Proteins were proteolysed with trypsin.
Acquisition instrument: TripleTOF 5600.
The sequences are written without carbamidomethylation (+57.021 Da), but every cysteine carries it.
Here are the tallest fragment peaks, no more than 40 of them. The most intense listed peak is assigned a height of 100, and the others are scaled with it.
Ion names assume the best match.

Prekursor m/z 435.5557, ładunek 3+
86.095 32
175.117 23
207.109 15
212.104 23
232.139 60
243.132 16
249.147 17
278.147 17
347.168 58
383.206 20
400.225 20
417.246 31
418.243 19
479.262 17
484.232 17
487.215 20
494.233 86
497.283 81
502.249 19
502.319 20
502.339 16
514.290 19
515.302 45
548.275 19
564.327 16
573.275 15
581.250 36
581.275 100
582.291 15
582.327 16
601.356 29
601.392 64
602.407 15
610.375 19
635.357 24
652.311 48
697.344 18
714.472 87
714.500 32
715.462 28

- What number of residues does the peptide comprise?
  13 residues.

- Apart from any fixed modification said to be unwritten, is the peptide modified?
  No, nothing to report.

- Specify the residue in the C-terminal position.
  It is arginine (R).

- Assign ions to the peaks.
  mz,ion
175.117,y1
232.139,y2
347.168,y3
494.233,y4
581.275,y5
652.311,y6
212.104,b2
582.327,b6
635.357,b7-H2O
86.095,immonium L/I

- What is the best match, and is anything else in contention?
  NPAVLSAASFDGR
Confidence: 99%